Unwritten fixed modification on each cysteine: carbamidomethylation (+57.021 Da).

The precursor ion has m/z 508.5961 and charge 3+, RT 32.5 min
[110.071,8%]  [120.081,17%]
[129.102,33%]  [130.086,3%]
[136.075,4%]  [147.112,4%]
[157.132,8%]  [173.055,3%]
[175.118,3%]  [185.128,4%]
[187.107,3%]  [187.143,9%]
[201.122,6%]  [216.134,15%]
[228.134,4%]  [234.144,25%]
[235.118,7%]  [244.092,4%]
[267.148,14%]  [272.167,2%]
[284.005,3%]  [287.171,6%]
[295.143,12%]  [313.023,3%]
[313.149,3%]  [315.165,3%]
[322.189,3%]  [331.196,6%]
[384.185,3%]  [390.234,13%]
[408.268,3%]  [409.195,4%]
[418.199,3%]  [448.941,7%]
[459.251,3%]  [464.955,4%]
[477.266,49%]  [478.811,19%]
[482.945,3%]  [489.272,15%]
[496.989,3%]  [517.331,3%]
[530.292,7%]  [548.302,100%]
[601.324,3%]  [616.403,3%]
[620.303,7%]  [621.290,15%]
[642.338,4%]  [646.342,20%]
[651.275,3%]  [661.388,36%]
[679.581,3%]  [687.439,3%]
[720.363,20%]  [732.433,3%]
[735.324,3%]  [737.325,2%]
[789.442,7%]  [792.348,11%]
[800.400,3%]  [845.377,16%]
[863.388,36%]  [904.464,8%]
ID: SKSSVMDGAIASGVSK (99%)
Elemental formula: C62H110N18O24S; Calculated monoisotopic mass: 1522.7661 Da; From protein: WD repeat-containing protein 20 (WDR20, Q8TBZ3); Protein's organism: Homo sapiens; Neutral mass: 1522.766 Da; Order taken from the database: S1-K2, S3-V5, G13-V14
Annotation: y1-H2O = 129.102, y1-NH3 = 130.086, y1 = 147.112, internal-AI-CO = 157.132, internal-DG = 173.055, internal-AI = 185.128, y4-NH3^2 = 187.107, b2 = 216.134, y2 = 234.144, internal-DGA = 244.092, internal-ASGV = 315.165, y7-H2O^2 = 322.189, y7^2 = 331.196, y4 = 390.234, y5-H2O = 459.251, y5 = 477.266, b5 = 489.272, y6-H2O = 530.292, y6 = 548.302, b6 = 620.303, y7 = 661.388, y8 = 732.433, b7 = 735.324, y9 = 789.442, b8 = 792.348, b9-H2O = 845.377, b9 = 863.388, y10 = 904.464

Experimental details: organism=Homo sapiens. Fragmented by HCD.